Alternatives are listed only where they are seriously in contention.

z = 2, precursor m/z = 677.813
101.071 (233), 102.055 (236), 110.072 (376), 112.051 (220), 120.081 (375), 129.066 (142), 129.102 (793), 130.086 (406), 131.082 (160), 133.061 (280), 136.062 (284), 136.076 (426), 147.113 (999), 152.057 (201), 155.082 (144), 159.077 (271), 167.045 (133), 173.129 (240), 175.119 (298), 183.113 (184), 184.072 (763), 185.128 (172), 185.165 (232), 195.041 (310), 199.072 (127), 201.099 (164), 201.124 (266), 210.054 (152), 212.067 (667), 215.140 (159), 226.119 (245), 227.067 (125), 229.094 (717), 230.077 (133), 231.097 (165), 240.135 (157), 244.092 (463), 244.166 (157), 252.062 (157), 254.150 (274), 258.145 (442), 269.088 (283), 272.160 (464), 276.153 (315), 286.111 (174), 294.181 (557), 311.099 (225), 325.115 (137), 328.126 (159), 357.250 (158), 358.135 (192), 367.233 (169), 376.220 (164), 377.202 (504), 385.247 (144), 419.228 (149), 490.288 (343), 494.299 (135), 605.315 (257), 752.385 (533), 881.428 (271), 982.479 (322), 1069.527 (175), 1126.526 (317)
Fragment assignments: 102.055 imm E | 120.081 imm F | 129.102 y(1)-H2O+ | 130.086 y(1)-NH3+ | 147.113 y(1)+ | 201.099 a(2)+ | 212.067 b(2)-NH3+ | 229.094 b(2)+ | 258.145 y(2)-H2O+ | 269.088 b(3)-NH3+ | 276.153 y(2)+ | 286.111 b(3)+ | 377.202 y(3)+ | 490.288 y(4)+ | 605.315 y(5)+ | 752.385 y(6)+ | 881.428 y(7)+ | 982.479 y(8)+ | 1126.526 y(10)+
Suggested sequence: NNGSTEFDLTQ[Deamidated]K (firm, 98%)
Share of listed intensity explained: 44%
Cleavages seen: 10 of 11
Organism: Caenorhabditis elegans

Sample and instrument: Organisms in this study: Caenorhabditis elegans and Homo sapiens. The sample was digested using trypsin. MS2 spectra: HCD, acquired on Q Exactive HF.